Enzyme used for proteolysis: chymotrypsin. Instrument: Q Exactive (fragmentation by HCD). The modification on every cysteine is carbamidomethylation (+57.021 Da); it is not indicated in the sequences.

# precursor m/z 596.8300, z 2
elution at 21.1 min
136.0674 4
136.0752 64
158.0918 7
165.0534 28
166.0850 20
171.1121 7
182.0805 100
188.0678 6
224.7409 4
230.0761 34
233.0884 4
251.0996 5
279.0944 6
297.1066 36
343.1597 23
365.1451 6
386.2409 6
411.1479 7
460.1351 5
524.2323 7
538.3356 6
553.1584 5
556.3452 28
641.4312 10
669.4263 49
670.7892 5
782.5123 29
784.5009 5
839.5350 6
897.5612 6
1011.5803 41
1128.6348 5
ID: KGSLGILLGGDY
Estimated probability: 0.99
Modifications: none
Formula: C54H89N13O17
Explained intensity: 80%
Bonds covered: 7 of 11
Residues the ladder does not order: K1-L4, G5-I6
Explained peaks:
182.0805	y1
297.1066	y2
411.1479	y4
524.2323	y5
386.2409	b4
556.3452	b6
669.4263	b7
782.5123	b8
839.5350	b9
1011.5803	b11
279.0944	y2-H2O
538.3356	b6-H2O
641.4312	a7
171.1121	internal LG
230.0761	internal GGD
343.1597	internal LGGD
136.0752	imm(Y)